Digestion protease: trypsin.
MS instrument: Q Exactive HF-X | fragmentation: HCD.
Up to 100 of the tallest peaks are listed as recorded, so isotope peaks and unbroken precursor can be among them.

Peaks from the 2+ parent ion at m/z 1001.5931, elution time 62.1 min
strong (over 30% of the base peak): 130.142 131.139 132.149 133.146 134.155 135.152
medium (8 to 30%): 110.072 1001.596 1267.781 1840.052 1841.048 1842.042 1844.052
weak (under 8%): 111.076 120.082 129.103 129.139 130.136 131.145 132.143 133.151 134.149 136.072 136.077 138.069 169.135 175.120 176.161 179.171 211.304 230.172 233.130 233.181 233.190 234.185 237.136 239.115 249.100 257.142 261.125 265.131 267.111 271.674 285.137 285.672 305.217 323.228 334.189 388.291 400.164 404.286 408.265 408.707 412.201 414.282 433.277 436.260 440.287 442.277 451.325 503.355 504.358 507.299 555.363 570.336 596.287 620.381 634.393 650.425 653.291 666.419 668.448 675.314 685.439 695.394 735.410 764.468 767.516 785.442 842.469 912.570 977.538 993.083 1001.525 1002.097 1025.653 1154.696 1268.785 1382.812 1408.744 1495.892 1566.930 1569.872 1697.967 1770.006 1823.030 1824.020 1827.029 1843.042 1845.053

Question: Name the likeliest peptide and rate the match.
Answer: [TMTpro]-MALDIEIAAYRK[TMTpro] (confident)

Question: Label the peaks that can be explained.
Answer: y1 = 451.325, y5 = 912.570, y6 = 1025.653, y7 = 1154.696, y8 = 1267.781, y8 2+ = 634.393, y9 = 1382.812, y10 = 1495.892, y11 = 1566.930, b1 = 436.260, b2 = 507.299, b3 = 620.381, b4 = 735.410, b6 = 977.538, a1 = 408.265, precursor-NH3 2+ = 993.083, precursor 2+ = 1001.596, imm. Y = 136.077, whole tag = 305.217, reporter ion = 129.139, reporter ion = 130.136, reporter ion = 130.142, reporter ion = 131.139, reporter ion = 131.145, reporter ion = 132.143, reporter ion = 132.149, reporter ion = 133.146, reporter ion = 133.151, reporter ion = 134.149, reporter ion = 134.155, reporter ion = 135.152, precursor 2+ 13C = 1002.097, y8 13C = 1268.785

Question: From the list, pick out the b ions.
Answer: b1, b2, b3, b4 and b6.

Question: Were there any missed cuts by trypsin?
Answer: Yes; the enzyme missed 1, after R11.

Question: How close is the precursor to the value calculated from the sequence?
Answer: The m/z should be 1001.5862 in theory, so the error is +6.9 ppm.

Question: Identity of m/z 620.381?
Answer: m/z 620.381 is labelled b3, which refers to the first 3 residues (MAL), charge 1+.